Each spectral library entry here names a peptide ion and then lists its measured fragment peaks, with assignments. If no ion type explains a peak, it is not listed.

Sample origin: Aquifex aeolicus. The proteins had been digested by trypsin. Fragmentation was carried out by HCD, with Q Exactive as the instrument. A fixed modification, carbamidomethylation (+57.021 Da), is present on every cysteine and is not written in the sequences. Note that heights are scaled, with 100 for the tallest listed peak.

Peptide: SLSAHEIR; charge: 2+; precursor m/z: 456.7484
159.0762	2	int(SA)
173.1288	96	a_2
175.1195	12	y_1
201.1237	21	b_2
270.1448	9	b_3-18
277.6560	21	y_4^2
288.1555	5	b_3
288.2027	18	y_2
296.1353	3	int(SAH)
313.1756	9	y_5^2
338.1471	2	int(AHE)
341.1809	3	b_4-18
356.6908	30	y_6^2
413.2327	4	y_7^2
417.2457	15	y_3
425.1803	3	int(SAHE)
447.7434	4	p-18^2
448.2365	2	p-17^2
554.3054	26	y_4
625.3452	20	y_5
694.3599	4	y_6-18
695.3503	6	y_6-17
712.3743	100	y_6
825.4584	2	y_7
How sure: 99%

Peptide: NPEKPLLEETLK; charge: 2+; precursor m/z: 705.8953
184.1077	7	a_2
195.0765	12	b_2-17
199.1081	4	int(PE-28)
211.1432	3	int(PL)
212.1026	21	b_2
227.1024	6	int(PE)
240.1341	15	int(EK-18)
258.1456	3	int(EK)
260.1971	6	y_2
323.1364	7	b_3-18
324.1189	18	b_3-17
341.1458	22	b_3
355.1976	11	int(PEK)
361.2450	7	y_3
452.2166	6	b_4-17
469.2427	6	b_4
471.7784	2	y_8^2
490.2883	5	y_4
535.8265	6	y_9^2
567.2973	3	b_10-18^2
582.3159	3	int(PLLEE)
619.3317	6	y_5
648.8743	17	y_11^2
683.3658	7	int(PLLEET)
696.8917	8	p-18^2
697.3856	19	p-17^2
732.4133	5	y_6
845.4955	4	y_7
924.5394	8	y_8-18
942.5497	100	y_8
1070.6429	21	y_9
1199.6899	5	y_10
How sure: 99%

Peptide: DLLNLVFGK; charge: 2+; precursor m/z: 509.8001
185.1644	1	int(LV-28)
186.1237	3	y_2-18
199.1802	2	int(LL-28)
200.1392	3	int(LN-28)
201.1231	100	a_2
204.1340	16	y_2
211.1073	2	b_2-18
213.1598	1	int(LV)
227.1755	1	int(LL)
228.1340	16	int(LN)
229.1179	36	b_2
324.1923	2	b_3-18
327.2025	9	int(NLV)
333.1931	2	y_3-18
341.2177	12	int(LLN)
342.2052	3	b_3
351.2021	40	y_3
439.2198	2	b_4-17
440.2868	4	int(LNLV)
450.2701	15	y_4
456.2477	2	b_4
563.3543	13	y_5
569.3331	2	b_5
660.3749	4	y_6-17
677.3976	35	y_6
773.4589	3	y_7-17
790.4803	38	y_7
How sure: 99%